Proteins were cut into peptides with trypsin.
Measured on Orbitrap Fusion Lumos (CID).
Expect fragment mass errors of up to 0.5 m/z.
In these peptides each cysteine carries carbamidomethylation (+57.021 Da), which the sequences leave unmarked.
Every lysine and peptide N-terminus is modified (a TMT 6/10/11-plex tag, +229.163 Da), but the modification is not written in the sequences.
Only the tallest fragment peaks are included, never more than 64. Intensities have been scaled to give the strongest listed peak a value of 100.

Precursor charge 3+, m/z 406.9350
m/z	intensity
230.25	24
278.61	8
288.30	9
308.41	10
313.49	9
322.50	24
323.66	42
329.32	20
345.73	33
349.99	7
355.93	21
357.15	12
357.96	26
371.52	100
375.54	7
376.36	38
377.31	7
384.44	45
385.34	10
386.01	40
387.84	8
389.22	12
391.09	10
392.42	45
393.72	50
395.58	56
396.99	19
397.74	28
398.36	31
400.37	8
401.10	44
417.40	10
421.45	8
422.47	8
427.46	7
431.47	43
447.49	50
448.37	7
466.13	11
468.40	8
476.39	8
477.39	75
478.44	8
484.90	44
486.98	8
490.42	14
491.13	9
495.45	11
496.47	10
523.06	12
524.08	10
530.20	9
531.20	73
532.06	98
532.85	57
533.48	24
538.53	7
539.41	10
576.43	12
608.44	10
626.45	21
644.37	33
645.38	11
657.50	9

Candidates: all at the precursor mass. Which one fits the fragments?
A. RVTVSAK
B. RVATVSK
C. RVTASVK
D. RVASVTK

The answer is RVASVTK, option D. Matched b and y ions stand at 6 for A, 8 for B, 7 for C and 11 for D.

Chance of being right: 98%
Peak labels: 371.52 [b5^2] | 376.36 [y1] | 377.31 [y1 13C] | 386.01 [b1] | 401.10 [precursor-H2O^3] | 417.40 [y6^2] | 422.47 [b6^2] | 477.39 [y2] | 478.44 [y2 13C] | 576.43 [y3]